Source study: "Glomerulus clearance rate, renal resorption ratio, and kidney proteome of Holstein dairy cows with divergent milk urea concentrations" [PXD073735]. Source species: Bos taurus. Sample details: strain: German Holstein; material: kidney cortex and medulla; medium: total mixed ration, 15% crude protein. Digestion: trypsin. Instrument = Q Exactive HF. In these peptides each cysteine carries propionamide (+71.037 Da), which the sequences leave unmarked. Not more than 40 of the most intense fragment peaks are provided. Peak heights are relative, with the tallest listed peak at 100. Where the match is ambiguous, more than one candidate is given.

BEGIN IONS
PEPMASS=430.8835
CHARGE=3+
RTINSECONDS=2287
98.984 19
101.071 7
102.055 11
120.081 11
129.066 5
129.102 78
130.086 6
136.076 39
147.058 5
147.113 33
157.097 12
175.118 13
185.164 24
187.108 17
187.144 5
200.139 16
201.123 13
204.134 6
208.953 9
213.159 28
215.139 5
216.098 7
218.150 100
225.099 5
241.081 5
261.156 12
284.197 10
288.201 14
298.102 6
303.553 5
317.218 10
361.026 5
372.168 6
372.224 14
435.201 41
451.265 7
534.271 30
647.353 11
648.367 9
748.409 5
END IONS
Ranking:
#1 GVEEGATLVCGGK 99%
PTMs: only the fixed ones; Monoisotopic mass: 1289.6286 Da; Precursor mass error: +0.1 ppm; Share of listed intensity explained: 38%; Backbone bonds with an ion: 7 of 12; Protein's organism: Bos taurus; Neutral mass: 1289.629 Da; Residues whose order the peaks leave open: G1-V2, E3-T7
Annotated peaks: 102.055 -> Imm-E, 129.102 -> a2, 130.086 -> y1-NH3, 147.113 -> y1, 157.097 -> b2, 187.108 -> y2-NH3, 204.134 -> y2, 261.156 -> y3, 435.201 -> y4, 534.271 -> y5, 647.353 -> y6